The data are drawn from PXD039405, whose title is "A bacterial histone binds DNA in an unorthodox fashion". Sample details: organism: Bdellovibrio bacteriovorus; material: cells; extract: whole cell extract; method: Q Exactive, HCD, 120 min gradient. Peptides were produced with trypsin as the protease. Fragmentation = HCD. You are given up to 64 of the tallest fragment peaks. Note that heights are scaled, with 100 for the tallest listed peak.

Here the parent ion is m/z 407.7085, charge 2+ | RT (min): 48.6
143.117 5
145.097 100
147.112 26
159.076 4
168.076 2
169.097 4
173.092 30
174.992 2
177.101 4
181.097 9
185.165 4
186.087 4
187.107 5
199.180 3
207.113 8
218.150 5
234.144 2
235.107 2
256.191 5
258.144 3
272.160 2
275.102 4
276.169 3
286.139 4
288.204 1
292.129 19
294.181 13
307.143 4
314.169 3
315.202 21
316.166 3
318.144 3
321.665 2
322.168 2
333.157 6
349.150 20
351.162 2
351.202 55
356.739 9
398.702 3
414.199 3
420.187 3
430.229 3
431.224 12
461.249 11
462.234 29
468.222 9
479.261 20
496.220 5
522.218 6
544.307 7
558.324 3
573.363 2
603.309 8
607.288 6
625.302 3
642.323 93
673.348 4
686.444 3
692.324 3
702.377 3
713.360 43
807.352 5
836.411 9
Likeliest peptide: TAYQGFK (99%)
Mods: none; Molecular formula: C38H55N9O11; Calculated mass: 813.4021 Da; Intensity explained: 72%; Neutral mass: 813.402 Da
What each peak is:
143.117 5 unassigned
145.097 100 a_2
147.112 26 y_1
159.076 4 unassigned
168.076 2 unassigned
169.097 4 unassigned
173.092 30 b_2
174.992 2 unassigned
177.101 4 unassigned
181.097 9 unassigned
185.165 4 unassigned
186.087 4 int(QG)
187.107 5 unassigned
199.180 3 unassigned
207.113 8 int(AY-28)
218.150 5 unassigned
234.144 2 unassigned
235.107 2 int(AY)
256.191 5 unassigned
258.144 3 unassigned
272.160 2 unassigned
275.102 4 unassigned
276.169 3 y_2-18
286.139 4 unassigned
288.204 1 unassigned
292.129 19 int(YQ)
294.181 13 y_2
307.143 4 unassigned
314.169 3 unassigned
315.202 21 unassigned
316.166 3 unassigned
318.144 3 b_3-18
321.665 2 y_5^2
322.168 2 unassigned
333.157 6 int(QGF)
349.150 20 int(YQG)
351.162 2 unassigned
351.202 55 y_3
356.739 9 unassigned
398.702 3 prec-18^2
414.199 3 unassigned
420.187 3 int(AYQG)
430.229 3 unassigned
431.224 12 unassigned
461.249 11 y_4-18
462.234 29 y_4-17
468.222 9 unassigned
479.261 20 y_4
496.220 5 int(YQGF)
522.218 6 unassigned
544.307 7 unassigned
558.324 3 unassigned
573.363 2 unassigned
603.309 8 unassigned
607.288 6 unassigned
625.302 3 y_5-17
642.323 93 y_5
673.348 4 unassigned
686.444 3 unassigned
692.324 3 unassigned
702.377 3 unassigned
713.360 43 y_6
807.352 5 unassigned
836.411 9 unassigned